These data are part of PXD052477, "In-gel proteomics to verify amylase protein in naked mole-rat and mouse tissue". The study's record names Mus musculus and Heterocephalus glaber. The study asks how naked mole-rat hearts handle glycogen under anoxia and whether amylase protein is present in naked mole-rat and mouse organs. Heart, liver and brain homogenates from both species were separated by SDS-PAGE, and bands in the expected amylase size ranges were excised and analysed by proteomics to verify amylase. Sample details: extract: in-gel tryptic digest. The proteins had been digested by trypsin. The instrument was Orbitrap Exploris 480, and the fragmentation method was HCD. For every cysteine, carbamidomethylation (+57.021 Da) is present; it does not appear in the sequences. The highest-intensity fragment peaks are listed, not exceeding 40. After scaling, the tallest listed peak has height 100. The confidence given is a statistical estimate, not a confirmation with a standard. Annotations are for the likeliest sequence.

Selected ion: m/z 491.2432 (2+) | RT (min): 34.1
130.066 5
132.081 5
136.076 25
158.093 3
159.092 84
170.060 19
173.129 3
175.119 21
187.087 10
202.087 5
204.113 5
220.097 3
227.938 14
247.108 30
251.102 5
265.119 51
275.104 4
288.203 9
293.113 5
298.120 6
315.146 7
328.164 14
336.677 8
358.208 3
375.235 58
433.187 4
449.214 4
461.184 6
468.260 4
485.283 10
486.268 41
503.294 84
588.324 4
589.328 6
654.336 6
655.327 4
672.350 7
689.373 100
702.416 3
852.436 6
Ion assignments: y5 = 689.373, imm W = 159.092, y4 = 503.294, y3 = 375.235, a2 = 265.119, y4-NH3 = 486.268, imm Y = 136.076, y1 = 175.119, y4-H2O = 485.283, y2 = 288.203, y5-NH3++ = 336.677, y5-NH3 = 672.350, internal WQ = 315.146, y6 = 852.436, b3-H2O = 461.184, b2 = 293.113, b2-H2O = 275.104, y1-NH3 = 158.093, y3-NH3 = 358.208
Peptide: EYWQSLR, very strong, 99%
Modifications: none
Molecular formula: C45H64N12O13
Error: +0.3 ppm
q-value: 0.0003
From protein: Betaine--homocysteine S-methyltransferase 1 (BHMT, A0A0N8EUD2)
Protein's organism: Heterocephalus glaber
Residues whose order the peaks leave open: none